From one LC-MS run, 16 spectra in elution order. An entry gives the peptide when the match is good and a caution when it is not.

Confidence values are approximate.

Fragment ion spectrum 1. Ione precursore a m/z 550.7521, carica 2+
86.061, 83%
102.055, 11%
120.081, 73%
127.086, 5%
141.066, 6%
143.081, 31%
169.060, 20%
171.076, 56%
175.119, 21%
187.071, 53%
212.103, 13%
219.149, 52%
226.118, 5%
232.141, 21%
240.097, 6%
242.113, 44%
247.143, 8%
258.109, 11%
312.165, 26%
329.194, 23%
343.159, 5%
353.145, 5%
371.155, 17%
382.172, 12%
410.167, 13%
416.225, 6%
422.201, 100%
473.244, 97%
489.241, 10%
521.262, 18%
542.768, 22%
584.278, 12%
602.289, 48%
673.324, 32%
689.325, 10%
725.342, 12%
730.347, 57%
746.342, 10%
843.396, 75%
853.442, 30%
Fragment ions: 175.12 = y_1 +R; 232.14 = y_2 +G; 329.19 = y_3 +P; 416.23 = y_4 +S; 473.24 = y_5 +G; 602.29 = y_6 +E; 673.32 = y_7 +A; 730.35 = y_8 +G; 843.40 = y_9 +P(+15.99); 422.20 = y_9²⁺; 187.07 = b_2 +EG; 258.11 = b_3 +A; 371.16 = b_4 +P(+15.99); 312.17 = y_3-NH3; 584.28 = y_6-H2O; 169.06 = b_2-H2O; 240.10 = b_3-H2O; 353.15 = b_4-H2O; 410.17 = b_5-H2O; 102.06 = a_1; 343.16 = a_4; 143.08 = internal P(+15.99)G-CO; 171.08 = internal P(+15.99)G; 242.11 = internal GAP(+15.99)
Likeliest peptide: EGAP(+15.99)GAEGSPGR
Match confidence: fairly high, 90%
Could also be: n/a
Mods: oxidation on P4
Error: +0.2 ppm
Share of listed intensity explained: 68%
Backbone bonds with an ion: 10 of 11

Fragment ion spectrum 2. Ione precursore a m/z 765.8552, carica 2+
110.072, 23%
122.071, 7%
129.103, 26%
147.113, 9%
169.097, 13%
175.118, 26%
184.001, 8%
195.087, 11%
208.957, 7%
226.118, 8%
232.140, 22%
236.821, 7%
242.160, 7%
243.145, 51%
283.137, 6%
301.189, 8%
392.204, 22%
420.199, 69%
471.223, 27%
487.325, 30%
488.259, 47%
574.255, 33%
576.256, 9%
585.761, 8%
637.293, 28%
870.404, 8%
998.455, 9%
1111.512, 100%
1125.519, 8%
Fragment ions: 175.12 = y_1 +R; 232.14 = y_2 +G; 488.26 = y_5 +GAQ; 471.22 = y_10²⁺; 998.46 = y_11 +G; 1111.51 = y_12 +P(+15.99); 226.12 = b_3 +GPA; 283.14 = b_4 +G; 420.20 = b_5 +H; 392.20 = a_5; 169.10 = internal PA; 195.09 = internal GH; 110.07 = immonium H
Likeliest peptide: GPAGHP(+15.99)GPP(+15.99)GADGAQGR
Match confidence: medium, 70%
Could also be: n/a

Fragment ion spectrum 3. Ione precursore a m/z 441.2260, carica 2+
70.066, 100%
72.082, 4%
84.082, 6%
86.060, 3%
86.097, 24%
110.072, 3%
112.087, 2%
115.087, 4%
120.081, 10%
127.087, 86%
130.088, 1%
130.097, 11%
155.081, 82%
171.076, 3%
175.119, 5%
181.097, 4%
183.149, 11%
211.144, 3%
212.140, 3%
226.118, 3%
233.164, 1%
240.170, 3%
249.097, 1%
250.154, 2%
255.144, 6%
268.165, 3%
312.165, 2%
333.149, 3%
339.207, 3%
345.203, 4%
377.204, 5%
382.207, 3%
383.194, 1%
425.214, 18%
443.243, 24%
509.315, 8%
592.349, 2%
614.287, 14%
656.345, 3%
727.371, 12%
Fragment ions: none
Likeliest peptide: unassigned

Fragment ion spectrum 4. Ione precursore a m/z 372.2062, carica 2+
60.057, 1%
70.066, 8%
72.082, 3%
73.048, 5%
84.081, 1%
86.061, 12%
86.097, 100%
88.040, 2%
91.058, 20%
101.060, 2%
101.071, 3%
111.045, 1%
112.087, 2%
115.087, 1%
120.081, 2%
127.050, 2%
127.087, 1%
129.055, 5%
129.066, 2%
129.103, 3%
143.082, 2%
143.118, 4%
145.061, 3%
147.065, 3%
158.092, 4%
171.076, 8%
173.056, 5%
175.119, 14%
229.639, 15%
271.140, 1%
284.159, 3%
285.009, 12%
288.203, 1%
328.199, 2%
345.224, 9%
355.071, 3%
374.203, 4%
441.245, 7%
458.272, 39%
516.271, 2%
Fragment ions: 175.12 = y_1 +R; 288.20 = y_2 +L; 345.22 = y_3 +G; 458.27 = y_4 +P(+15.99); 229.64 = y_4²⁺; 173.06 = b_2 +DG; 158.09 = y_1-NH3; 328.20 = y_3-NH3; 441.25 = y_4-NH3; 88.04 = a_1; 145.06 = a_2; 143.08 = internal P(+15.99)G-CO; 171.08 = internal P(+15.99)G; 284.16 = internal GLP(+15.99); 70.07 = immonium P; 86.10 = immonium L/I; 112.09 = immonium R-NH3
Likeliest peptide: DGLP(+15.99)GLR
Match confidence: fairly high, 90%
Could also be: n/a
Mods: oxidation on P4
Error: +0.7 ppm
Share of listed intensity explained: 71%
Backbone bonds with an ion: 5 of 6

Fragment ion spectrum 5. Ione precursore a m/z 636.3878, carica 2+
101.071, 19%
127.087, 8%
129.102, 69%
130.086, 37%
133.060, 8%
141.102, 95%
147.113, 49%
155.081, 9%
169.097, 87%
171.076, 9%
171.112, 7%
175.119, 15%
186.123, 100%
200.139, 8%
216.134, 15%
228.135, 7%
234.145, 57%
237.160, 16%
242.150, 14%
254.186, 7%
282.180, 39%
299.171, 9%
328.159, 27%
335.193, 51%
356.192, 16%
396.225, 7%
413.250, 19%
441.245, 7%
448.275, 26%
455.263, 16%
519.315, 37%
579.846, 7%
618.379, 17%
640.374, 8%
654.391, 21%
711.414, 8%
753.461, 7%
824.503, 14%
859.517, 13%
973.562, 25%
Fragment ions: 147.11 = y_1 +K; 234.15 = y_2 +S; 335.19 = y_3 +T; 448.28 = y_4 +L; 519.32 = y_5 +A; 618.38 = y_6 +V; 859.52 = y_8 +LQ; 973.56 = y_9 +N; 579.85 = y_10²⁺ +K(+57.02); 413.25 = b_3 +IK(+57.02)N; 654.39 = b_5 +LQ; 753.46 = b_6 +V; 824.50 = b_7 +A; 129.10 = y_1-H2O; 130.09 = y_1-NH3; 216.13 = y_2-H2O; 282.18 = b_2-NH3; 396.23 = b_3-NH3; 171.11 = internal VA; 200.14 = internal NL-CO; 228.14 = internal NL; 242.15 = internal LQ; 299.17 = internal QVA; 356.19 = internal NLQ; 455.26 = internal NLQV; 101.07 = immonium Q
Likeliest peptide: IK(+57.02)NLQVALTSK
Match confidence: medium, 65%
Could also be: (+57.02)-IKNLQVALTSK (very low, 5%)
The doubt is over which residue is modified.

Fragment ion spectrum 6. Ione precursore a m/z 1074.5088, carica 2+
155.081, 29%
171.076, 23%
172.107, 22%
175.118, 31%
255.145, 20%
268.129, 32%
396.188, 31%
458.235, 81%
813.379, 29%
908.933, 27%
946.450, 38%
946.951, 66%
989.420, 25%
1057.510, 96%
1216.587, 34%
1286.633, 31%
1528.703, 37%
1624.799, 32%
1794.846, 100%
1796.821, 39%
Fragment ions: 175.12 = y_1 +R; 458.24 = y_4 +PGE; 1057.51 = y_10; 1286.63 = y_13 +AGT; 1624.80 = y_17; 1794.85 = y_19 +P(+15.99)G; 946.45 = y_20²⁺ +P; 172.11 = a_3; 155.08 = internal GP; 171.08 = internal P(+15.99)G; 268.13 = internal GPP(+15.99); 946.95 = y_20²⁺ 13C
Likeliest peptide: GAAGPP(+15.99)GPP(+15.99)GAAGTP(+15.99)GLQGMPGER
Match confidence: very low, 30%
Could also be: n/a

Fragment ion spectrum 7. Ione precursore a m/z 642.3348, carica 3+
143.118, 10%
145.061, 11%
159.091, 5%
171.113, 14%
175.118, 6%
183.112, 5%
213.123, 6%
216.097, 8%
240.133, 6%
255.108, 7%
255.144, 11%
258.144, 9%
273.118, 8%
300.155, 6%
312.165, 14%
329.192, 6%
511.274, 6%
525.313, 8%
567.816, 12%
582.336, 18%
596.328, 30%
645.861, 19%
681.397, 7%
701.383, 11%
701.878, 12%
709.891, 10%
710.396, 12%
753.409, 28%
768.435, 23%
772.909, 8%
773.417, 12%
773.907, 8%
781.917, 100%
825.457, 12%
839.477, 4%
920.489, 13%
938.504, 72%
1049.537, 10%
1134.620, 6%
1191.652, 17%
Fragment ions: 175.12 = y_1 +R; 329.19 = y_3 +GP; 525.31 = y_5 +PV; 582.34 = y_6 +G; 681.40 = y_7 +V; 768.44 = y_8 +S; 825.46 = y_9 +G; 938.50 = y_10 +P(+15.99); 145.06 = b_1 +(+57.02)-S; 255.14 = y_2-NH3; 312.17 = y_3-NH3; 920.49 = y_10-H2O; 240.13 = internal LGS-H2O; 255.11 = internal GSQ-H2O; 258.14 = internal LGS; 273.12 = internal GSQ
Likeliest peptide: (+57.02)-SGLGSQVGLMP(+15.99)GSVGPVGPR
Match confidence: low, 40%
Could also be: n/a

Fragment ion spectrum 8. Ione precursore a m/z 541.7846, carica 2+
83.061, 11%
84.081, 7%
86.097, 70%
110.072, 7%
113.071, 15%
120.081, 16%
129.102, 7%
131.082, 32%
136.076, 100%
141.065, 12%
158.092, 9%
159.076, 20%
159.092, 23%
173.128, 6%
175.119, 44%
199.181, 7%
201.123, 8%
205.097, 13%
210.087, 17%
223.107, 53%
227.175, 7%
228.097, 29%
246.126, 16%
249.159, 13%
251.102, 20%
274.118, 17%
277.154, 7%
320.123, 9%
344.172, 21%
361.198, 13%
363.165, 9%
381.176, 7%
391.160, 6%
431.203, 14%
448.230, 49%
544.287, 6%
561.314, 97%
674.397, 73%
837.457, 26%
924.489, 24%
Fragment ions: 175.12 = y_1 +R; 361.20 = y_2 +W; 448.23 = y_3 +S; 561.31 = y_4 +L; 674.40 = y_5 +I; 837.46 = y_6 +Y; 924.49 = y_7 +S; 159.08 = b_2 +AS; 158.09 = y_1-NH3; 344.17 = y_2-NH3; 431.20 = y_3-NH3; 544.29 = y_4-NH3; 141.07 = b_2-H2O; 228.10 = b_3-H2O; 391.16 = b_4-H2O; 131.08 = a_2; 173.13 = internal LS-CO; 199.18 = internal IL-CO; 201.12 = internal LS; 223.11 = internal SY-CO; 227.18 = internal IL; 246.13 = internal SW-CO; 249.16 = internal YI-CO; 251.10 = internal SY; 274.12 = internal SW; 277.15 = internal YI; 86.10 = immonium L/I; 136.08 = immonium Y; 159.09 = immonium W
Likeliest peptide: ASSYILSWR
Match confidence: high, 99%
Could also be: n/a
Mods: none
Error: -0.9 ppm
Share of listed intensity explained: 87%
Backbone bonds with an ion: 7 of 8

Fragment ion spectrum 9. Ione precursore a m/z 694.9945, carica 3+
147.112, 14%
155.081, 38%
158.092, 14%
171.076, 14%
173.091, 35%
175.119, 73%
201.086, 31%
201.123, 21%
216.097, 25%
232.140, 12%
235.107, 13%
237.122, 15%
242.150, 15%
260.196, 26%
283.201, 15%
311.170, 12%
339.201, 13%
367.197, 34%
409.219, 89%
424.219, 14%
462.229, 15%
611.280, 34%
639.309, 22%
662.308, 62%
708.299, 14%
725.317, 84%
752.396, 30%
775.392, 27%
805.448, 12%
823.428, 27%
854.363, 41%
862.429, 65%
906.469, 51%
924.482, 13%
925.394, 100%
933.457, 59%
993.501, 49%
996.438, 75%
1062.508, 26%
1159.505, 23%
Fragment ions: 175.12 = y_1 +R; 409.22 = y_3 +SF; 611.28 = y_5 +SD; 725.32 = y_6 +N; 854.36 = y_7 +E; 925.39 = y_8 +A; 996.44 = y_9 +A; 1159.51 = y_10 +Y; 155.08 = b_2 +GP; 424.22 = b_5 +P(+15.99)GV; 639.31 = b_8 +SGA; 752.40 = b_9 +L; 823.43 = b_10 +A; 924.48 = b_11 +T; 158.09 = y_1-NH3; 708.30 = y_6-NH3; 906.47 = b_11-H2O; 171.08 = internal P(+15.99)G; 173.09 = internal AT; 201.09 = internal AE; 216.10 = internal SGA; 235.11 = internal YA; 242.15 = internal GAL; 367.20 = internal PP(+15.99)GV
Likeliest peptide: GPP(+15.99)GVSGALATYAAENSDSFR
Match confidence: medium, 65%
Could also be: GP(+15.99)PGVSGALATYAAENSDSFR (very low, 5%)
The doubt is over which residue is modified.

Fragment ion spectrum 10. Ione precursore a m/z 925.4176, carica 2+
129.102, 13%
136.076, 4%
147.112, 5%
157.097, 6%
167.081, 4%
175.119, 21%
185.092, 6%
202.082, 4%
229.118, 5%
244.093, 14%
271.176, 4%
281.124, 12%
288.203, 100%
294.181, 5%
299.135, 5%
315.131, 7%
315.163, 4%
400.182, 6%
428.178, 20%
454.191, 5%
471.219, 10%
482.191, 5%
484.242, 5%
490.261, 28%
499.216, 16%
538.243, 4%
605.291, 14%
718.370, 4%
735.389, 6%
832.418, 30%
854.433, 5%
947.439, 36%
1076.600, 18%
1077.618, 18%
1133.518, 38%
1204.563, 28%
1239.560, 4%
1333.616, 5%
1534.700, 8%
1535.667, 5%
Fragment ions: 175.12 = y_1 +R; 288.20 = y_2 +I; 490.26 = y_4 +SD; 605.29 = y_5 +D; 718.37 = y_6 +L; 832.42 = y_7 +N; 947.44 = y_8 +D; 1133.52 = y_9 +W; 1204.56 = y_10 +A; 1333.62 = y_11 +E; 1534.70 = y_13 +SN; 271.18 = y_2-NH3; 157.10 = internal PS-CO; 167.08 = internal PS-H2O; 185.09 = internal PS; 202.08 = internal SN; 229.12 = internal LD; 244.09 = internal NE; 281.12 = internal PSN-H2O; 299.14 = internal PSN; 315.13 = internal NEA; 428.18 = internal PSNE; 499.22 = internal PSNEA
Likeliest peptide: FAPSNEAWDNLDSDIR
Match confidence: high, 99%
Could also be: n/a
Mods: none
Error: -3.9 ppm
Share of listed intensity explained: 77%
Backbone bonds with an ion: 11 of 15

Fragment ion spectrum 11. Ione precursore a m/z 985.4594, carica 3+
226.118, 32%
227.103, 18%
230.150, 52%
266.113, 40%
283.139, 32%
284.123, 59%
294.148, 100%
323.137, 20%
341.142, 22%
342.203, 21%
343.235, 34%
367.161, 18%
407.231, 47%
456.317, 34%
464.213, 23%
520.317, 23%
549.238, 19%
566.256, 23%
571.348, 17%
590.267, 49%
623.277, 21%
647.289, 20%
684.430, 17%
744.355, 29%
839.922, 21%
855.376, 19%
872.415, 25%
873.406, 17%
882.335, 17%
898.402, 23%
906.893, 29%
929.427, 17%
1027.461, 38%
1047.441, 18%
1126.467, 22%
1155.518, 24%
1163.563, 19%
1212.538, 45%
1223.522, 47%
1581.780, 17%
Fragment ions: 294.15 = y_2 +M(+15.99)K; 407.23 = y_3 +I; 520.32 = y_4 +I; 284.12 = b_3 +GPE; 341.14 = b_4 +G; 566.26 = b_6 +PQ; 623.28 = b_7 +G; 1027.46 = b_11; 1155.52 = b_12 +Q; 1212.54 = b_13 +G; 1047.44 = b_21²⁺; 230.15 = y_2-CH4SO; 343.24 = y_3-CH4SO; 456.32 = y_4-CH4SO; 684.43 = y_6-CH4SO; 1581.78 = y_14-CH4SO; 266.11 = b_3-H2O; 323.14 = b_4-H2O; 549.24 = b_6-NH3; 226.12 = internal PQ; 227.10 = internal PE; 283.14 = internal GPQ; 342.20 = internal ILD; 367.16 = internal PGPD; 464.21 = internal PPGPD; 590.27 = internal PP(+15.99)GHQG
Likeliest peptide: GPEGPQGPP(+15.99)GHQGPPGPDEC(+57.02)EILDIIM(+15.99)K
Match confidence: very low, 35%
Could also be: n/a

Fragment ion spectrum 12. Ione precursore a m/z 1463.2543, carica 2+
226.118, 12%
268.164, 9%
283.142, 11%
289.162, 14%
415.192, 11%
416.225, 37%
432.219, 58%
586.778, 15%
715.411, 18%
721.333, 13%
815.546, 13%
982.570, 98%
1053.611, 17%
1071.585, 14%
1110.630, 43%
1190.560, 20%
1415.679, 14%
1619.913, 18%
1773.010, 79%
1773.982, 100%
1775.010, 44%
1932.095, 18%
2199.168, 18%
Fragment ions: 432.22 = y_4; 715.41 = y_7 +LGL; 982.57 = y_10 +PGI; 1053.61 = y_11 +A; 1110.63 = y_12 +G; 1773.01 = y_19; 415.19 = y_4-NH3; 226.12 = internal PQ; 268.16 = internal PGI; 283.14 = internal GPQ
Likeliest peptide: GPSGEAGTAGPP(+15.99)GTPGPQGLLGAPGILGLP(+15.99)GSR
Match confidence: very low, 35%
Could also be: n/a

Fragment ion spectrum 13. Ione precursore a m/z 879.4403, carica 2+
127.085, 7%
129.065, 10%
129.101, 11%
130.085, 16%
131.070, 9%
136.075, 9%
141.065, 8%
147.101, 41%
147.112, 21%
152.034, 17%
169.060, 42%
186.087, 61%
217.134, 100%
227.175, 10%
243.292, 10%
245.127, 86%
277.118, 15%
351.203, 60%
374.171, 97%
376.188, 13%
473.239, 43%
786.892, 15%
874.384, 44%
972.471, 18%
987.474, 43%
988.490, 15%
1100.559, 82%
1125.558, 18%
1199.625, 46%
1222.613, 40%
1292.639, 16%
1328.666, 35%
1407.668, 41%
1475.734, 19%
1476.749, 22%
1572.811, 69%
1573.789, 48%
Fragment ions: 147.11 = y_1 +K; 351.20 = y_3 +GF; 874.38 = y_8; 987.47 = y_9 +I; 1100.56 = y_10 +L; 1199.63 = y_11 +V; 1328.67 = y_12 +E; 1475.73 = y_13 +F; 1572.81 = y_14 +P; 786.89 = y_14²⁺; 186.09 = b_2 +GQ; 1292.64 = b_12; 1407.67 = b_13 +D; 129.10 = y_1-H2O; 130.09 = y_1-NH3; 169.06 = b_2-NH3; 217.13 = internal PF-CO; 227.18 = internal LI; 245.13 = internal PF; 277.12 = internal FE; 374.17 = internal PFE; 376.19 = internal FEV; 473.24 = internal PFEV; 1476.75 = y_13 13C
Likeliest peptide: GQPFEVLIIASDDGFK plus a sodium ion in place of a proton (+21.982 Da), site not determined
Match confidence: fairly high, 90%
Could also be: n/a

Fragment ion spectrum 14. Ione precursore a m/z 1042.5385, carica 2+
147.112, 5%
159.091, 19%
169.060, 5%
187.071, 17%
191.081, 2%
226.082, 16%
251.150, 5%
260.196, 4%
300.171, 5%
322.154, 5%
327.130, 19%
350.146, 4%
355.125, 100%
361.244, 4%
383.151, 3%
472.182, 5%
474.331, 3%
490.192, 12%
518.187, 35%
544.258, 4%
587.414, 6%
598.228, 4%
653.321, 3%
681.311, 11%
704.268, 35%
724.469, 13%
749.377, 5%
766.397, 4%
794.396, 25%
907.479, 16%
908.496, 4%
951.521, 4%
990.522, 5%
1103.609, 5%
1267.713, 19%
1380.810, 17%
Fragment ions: 147.11 = y_1 +K; 260.20 = y_2 +L; 361.24 = y_3 +T; 474.33 = y_4 +L; 587.41 = y_5 +L; 724.47 = y_6 +H; 1267.71 = y_11; 1380.81 = y_12 +L; 169.06 = b_2 +AD(-18.01); 226.08 = b_3 +G; 355.13 = b_4 +E; 518.19 = b_5 +Y; 704.27 = b_6 +W; 327.13 = a_4; 490.19 = a_5; 187.07 = internal GE; 251.15 = internal HL; 300.17 = internal WL; 383.15 = internal NMH; 159.09 = immonium W
Likeliest peptide: AD(-18.01)GEYWLGLQNMHLLTLK
Match confidence: medium, 80%
Could also be: n/a

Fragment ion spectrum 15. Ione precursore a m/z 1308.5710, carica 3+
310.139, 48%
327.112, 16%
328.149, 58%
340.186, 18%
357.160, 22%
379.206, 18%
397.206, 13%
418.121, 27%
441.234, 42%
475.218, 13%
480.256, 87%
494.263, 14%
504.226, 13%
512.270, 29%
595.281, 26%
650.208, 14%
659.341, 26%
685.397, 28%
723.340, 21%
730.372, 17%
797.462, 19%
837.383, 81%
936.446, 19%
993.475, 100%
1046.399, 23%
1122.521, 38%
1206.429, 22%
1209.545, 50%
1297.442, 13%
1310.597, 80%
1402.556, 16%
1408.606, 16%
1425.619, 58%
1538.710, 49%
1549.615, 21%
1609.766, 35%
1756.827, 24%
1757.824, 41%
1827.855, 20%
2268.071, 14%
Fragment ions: 379.21 = y_3 +FGR; 480.26 = y_4 +T; 595.28 = y_5 +D; 723.34 = y_6 +Q; 837.38 = y_7 +N; 936.45 = y_8 +V; 993.48 = y_9 +G; 1122.52 = y_10 +E; 1209.55 = y_11 +S; 1310.60 = y_12 +T; 1425.62 = y_13 +D; 1538.71 = y_14 +L; 1609.77 = y_15 +A; 1756.83 = y_16 +F; 1827.86 = y_17 +A; 2268.07 = y_21; 418.12 = b_3 +C(+57.02)PC(+57.02); 1297.44 = b_10; 1408.61 = y_13-NH3; 310.14 = internal PTE-H2O; 328.15 = internal PTE; 340.19 = internal PLE; 397.21 = internal GPLE; 441.23 = internal PTEL; 475.22 = internal FPTE; 512.27 = internal PTELA; 659.34 = internal PTELAF; 1757.82 = y_16 13C
Likeliest peptide: C(+57.02)PC(+57.02)C(+57.02)YGPLEC(+57.02)P(+15.99)VFPTELAFALDTSEGVNQDTFGR
Match confidence: low, 55%
Could also be: C(+57.02)PC(+57.02)C(+57.02)YGPLEC(+57.02)PVFP(+15.99)TELAFALDTSEGVNQDTFGR (very low, 10%)
The doubt is over which residue is modified.

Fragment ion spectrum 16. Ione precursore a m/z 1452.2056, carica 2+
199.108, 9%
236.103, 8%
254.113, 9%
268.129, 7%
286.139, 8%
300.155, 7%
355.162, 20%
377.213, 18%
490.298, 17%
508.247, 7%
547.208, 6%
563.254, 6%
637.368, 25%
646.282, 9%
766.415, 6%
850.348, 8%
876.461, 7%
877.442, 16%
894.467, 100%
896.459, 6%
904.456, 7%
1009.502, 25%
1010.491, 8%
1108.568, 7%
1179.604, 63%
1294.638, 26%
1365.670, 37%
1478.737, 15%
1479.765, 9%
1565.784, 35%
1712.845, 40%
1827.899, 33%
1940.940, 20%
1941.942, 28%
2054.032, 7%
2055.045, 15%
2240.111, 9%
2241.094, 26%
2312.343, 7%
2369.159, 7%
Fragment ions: 377.21 = y_3 +TTR; 490.30 = y_4 +L; 637.37 = y_5 +F; 766.42 = y_6 +E; 894.47 = y_7 +Q; 1009.50 = y_8 +N(+0.98); 1108.57 = y_9 +V; 1179.60 = y_10 +A; 1294.64 = y_11 +D; 1365.67 = y_12 +A; 1478.74 = y_13 +L; 1565.78 = y_14 +S; 1712.85 = y_15 +F; 1827.90 = y_16 +D; 1940.94 = y_17 +L; 2054.03 = y_18 +L; 2240.11 = y_20 +GE; 199.11 = b_2 +TP; 286.14 = b_3 +S; 850.35 = b_9; 876.46 = y_7-H2O; 877.44 = y_7-NH3; 268.13 = b_3-H2O; 355.16 = b_4-H2O; 646.28 = b_7-H2O; 300.16 = internal GEL; 1941.94 = y_17 13C; 2055.05 = y_18 13C
Likeliest peptide: TPSSYGAGELLDFSLADAVN(+0.98)QEFLTTR
Match confidence: high, 99%
Could also be: n/a
Mods: deamidation on N20
Error: +3.2 ppm
Share of listed intensity explained: 85%
Backbone bonds with an ion: 19 of 26

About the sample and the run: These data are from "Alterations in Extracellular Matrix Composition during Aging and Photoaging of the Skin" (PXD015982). Sample species: Homo sapiens. Recorded for this sample: material: skin, hip. The proteins were cleaved with trypsin. Spectra from LTQ Orbitrap Velos.